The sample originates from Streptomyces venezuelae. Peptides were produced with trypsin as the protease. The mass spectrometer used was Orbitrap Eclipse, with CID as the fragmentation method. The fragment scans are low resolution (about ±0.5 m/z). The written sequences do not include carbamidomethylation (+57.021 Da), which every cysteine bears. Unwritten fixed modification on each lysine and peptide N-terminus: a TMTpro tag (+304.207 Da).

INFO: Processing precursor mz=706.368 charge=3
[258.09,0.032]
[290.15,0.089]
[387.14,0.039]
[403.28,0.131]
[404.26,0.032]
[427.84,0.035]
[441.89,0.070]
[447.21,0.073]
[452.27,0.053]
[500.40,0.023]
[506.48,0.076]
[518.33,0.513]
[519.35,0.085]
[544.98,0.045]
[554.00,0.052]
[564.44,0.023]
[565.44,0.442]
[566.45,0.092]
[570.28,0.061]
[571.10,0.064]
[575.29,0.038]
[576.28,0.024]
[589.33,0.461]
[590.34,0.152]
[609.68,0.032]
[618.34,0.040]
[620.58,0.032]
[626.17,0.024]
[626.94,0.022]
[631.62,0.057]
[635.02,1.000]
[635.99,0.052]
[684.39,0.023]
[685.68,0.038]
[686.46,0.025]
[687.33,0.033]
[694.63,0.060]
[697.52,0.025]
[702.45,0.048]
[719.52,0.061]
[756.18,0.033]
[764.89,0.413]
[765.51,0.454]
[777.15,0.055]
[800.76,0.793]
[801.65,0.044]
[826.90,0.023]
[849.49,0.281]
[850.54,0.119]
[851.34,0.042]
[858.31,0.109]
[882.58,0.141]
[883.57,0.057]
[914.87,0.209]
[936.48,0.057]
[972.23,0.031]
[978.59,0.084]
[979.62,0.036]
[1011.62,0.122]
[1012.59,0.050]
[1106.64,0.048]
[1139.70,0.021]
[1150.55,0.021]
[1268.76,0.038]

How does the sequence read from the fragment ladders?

The precursor at m/z 706.368 with charge 3+ has a neutral mass of 2116.082 Da.

y ladder, read from the C-terminal end, beginning with water plus a proton (19.018):
y2 290.15: +271.13 = a gap, perhaps D + R
y3 403.28: +113.13 = L/I
y4 518.33: +115.05 = D
y5 589.33: +71.00 = A
y6 702.45: +113.12 = L/I
y7 849.49: +147.04 = F
y8 978.59: +129.10 = E
y9 1106.64: +128.05 = Q
End of the y ladder to MH+: 1010.45 = unidentified residues

b ladder from the N-terminus, baseline proton = 1.007:
b1 452.27: +451.26 = F with the terminal +304.21
b2 565.44: +113.17 = L/I
b4 719.52: +154.08 = a gap, perhaps G + P
b5 882.58: +163.06 = Y
b6 1011.62: +129.04 = E
b7 1139.70: +128.08 = Q
b8 1268.76: +129.06 = E

Result: FL<gap 154.08>YEQEFLADL<gap 271.13>, incomplete where a mass is shown. Mass does not tell L from I, so L stands for either.

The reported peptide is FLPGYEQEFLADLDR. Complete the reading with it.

PG accounts for the 154.08 gap (calc. 154.074).
DR accounts for the 271.13 gap (calc. 271.128).
Its calculated mass is 2116.080 Da, and the precursor gives 2116.082.

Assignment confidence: 0.99
Marked peaks:
290.15 y2 +DR
403.28 y3 +L
518.33 y4 +D
589.33 y5 +A
702.45 y6 +L
849.49 y7 +F
978.59 y8 +E
1106.64 y9 +Q
554.00 y9++
618.34 y10++ +E
777.15 y13++ +PGY
452.27 b1 +F
565.44 b2 +L
719.52 b4 +PG
882.58 b5 +Y
1011.62 b6 +E
1139.70 b7 +Q
1268.76 b8 +E
635.02 b8++
764.89 b10++ +FL
800.76 b11++ +A
858.31 b12++ +D
914.87 b13++ +L
972.23 b14++ +D
500.40 y4-H2O
684.39 y6-H2O
404.26 y3 isotope
519.35 y4 isotope
566.45 b2 isotope
590.34 y5 isotope
850.54 y7 isotope
883.57 b5 isotope
979.62 y8 isotope
1012.59 b6 isotope